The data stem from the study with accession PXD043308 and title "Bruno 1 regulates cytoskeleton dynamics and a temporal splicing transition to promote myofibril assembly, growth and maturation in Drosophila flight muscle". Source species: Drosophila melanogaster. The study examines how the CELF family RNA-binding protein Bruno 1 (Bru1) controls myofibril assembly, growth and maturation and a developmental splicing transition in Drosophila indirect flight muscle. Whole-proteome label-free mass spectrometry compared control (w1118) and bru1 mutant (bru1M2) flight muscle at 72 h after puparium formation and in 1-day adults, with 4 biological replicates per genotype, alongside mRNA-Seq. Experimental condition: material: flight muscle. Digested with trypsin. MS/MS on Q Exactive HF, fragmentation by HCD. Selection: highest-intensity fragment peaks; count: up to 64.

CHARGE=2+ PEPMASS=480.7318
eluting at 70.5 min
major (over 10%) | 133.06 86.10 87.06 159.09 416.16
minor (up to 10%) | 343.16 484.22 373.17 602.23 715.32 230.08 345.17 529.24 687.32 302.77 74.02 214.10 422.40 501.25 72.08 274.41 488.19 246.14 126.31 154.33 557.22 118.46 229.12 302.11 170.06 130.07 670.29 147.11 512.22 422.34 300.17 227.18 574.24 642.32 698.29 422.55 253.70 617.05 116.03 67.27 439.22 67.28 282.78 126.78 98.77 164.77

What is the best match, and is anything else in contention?
WWDNLLN
Estimated confidence: near certain, 98%
Not ruled out: none

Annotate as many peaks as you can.
  86.10 imm. L/I
  87.06 imm. N
  116.03 y1-NH3
  133.06 y1
  159.09 imm. W
  227.18 internal-LL
  229.12 y2-NH3
  230.08 internal-DN
  246.14 y2
  302.11 internal-WD
  343.16 internal-DNL
  345.17 a2
  373.17 b2
  416.16 internal-WDN
  488.19 b3
  529.24 internal-WDNL
  574.24 a4
  602.23 b4
  687.32 a5
  698.29 b5-NH3
  715.32 b5

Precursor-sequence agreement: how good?
The calculated value is m/z 480.7323, and the resulting error is -1.1 ppm.

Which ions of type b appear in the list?
b2, b3, b4 and b5.